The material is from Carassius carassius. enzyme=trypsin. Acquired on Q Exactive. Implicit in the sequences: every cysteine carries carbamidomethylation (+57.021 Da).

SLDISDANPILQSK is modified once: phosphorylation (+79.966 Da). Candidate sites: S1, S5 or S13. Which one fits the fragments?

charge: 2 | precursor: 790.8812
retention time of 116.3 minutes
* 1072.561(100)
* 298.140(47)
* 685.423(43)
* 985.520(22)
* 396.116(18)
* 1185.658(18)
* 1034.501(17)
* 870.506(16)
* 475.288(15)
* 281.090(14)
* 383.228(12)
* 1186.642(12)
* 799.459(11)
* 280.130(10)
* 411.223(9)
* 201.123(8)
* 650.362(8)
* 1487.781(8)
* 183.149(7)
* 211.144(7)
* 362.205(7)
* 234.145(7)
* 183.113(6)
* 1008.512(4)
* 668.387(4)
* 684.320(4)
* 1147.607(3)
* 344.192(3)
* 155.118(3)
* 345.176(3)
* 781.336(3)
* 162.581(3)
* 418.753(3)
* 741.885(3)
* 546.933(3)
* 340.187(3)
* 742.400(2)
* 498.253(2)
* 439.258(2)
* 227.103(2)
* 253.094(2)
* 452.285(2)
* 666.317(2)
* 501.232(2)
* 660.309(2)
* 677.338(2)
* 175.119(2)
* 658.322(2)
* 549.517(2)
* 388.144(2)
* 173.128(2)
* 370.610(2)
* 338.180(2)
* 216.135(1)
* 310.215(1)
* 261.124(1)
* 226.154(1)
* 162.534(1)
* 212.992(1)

Evidence: b3 at 396.116, y10 at 1072.561 and y11 at 1185.658. Fits S1. Does not fit S5. y6 at 685.423, y9 at 985.520 and y10 at 1072.561 can be explained by S1 but not by S13. Site = S1; peptide = S(+79.97)LDISDANPILQSK.

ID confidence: secure
Labelled peaks:
173.128 → int. IS-CO
183.113 → b2-H3PO4
183.149 → int. PI-CO
201.123 → int. IS
211.144 → int. PI
216.135 → y2-H2O
234.145 → y2
253.094 → a2
281.090 → b2
298.140 → b3-H3PO4
344.192 → y3-H2O
345.176 → y3-NH3
362.205 → y3
388.144 → int. SDAN
396.116 → b3
411.223 → b4-H3PO4
452.285 → int. PILQ
475.288 → y4
498.253 → b5-H3PO4
668.387 → y6-NH3
684.320 → b7-H3PO4
685.423 → y6
741.885 → prec-H3PO4 2+
799.459 → y7
870.506 → y8
985.520 → y9
1008.512 → b10-H3PO4
1072.561 → y10
1185.658 → y11